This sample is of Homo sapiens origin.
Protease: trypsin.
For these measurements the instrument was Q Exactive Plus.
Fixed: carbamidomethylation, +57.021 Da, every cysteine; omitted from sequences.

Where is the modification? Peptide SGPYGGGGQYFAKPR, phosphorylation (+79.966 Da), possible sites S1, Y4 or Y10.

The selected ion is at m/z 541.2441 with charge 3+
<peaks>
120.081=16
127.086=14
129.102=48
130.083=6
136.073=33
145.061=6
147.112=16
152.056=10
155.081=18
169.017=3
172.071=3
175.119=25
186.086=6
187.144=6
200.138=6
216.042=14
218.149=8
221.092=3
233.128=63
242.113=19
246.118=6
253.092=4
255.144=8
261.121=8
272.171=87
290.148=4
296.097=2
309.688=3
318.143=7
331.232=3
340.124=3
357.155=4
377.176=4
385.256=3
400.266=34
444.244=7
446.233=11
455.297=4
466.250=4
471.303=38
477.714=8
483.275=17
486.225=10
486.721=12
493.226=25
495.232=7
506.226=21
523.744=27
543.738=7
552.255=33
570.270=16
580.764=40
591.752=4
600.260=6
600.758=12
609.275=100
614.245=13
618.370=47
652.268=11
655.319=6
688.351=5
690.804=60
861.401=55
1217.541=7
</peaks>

The ions y(10)++ at 580.764, y(11)++ at 609.275 and y(6) at 861.401 fit Y10 and not Y4. Evidence: y(11)++ at 609.275, y(12)++ at 690.804 and y(6) at 861.401. Fits Y10. Does not fit S1. The modification is located at Y10, i.e. SGPYGGGGQY[+79.9663]FAKPR.

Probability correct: 99%
Peak assignments: immonium F = 120.08, int(GP-CO) = 127.09, immonium Y = 136.07, b(2) = 145.06, int(GP) = 155.08, int(GGG) = 172.07, y(1) = 175.12, int(GQ) = 186.09, int(AK) = 200.14, immonium Y(ph) = 216.04, int(YG) = 221.09, int(PY-CO) = 233.13, b(3) = 242.11, y(2)-NH3 = 255.14, int(PY) = 261.12, y(2) = 272.17, y(5)++ = 309.69, int(GPY) = 318.14, y(3) = 400.27, y(4) = 471.30, y(7)-NH3++ = 486.72, y(13)+++ = 493.23, y(7)++ = 495.23, y(8)++ = 523.74, y(9)-NH3++ = 543.74, y(9)++ = 552.26, y(10)++ = 580.76, y(11)-NH3++ = 600.76, y(11)++ = 609.28, y(5) = 618.37, y(12)++ = 690.80, y(6) = 861.40, y(11) = 1217.54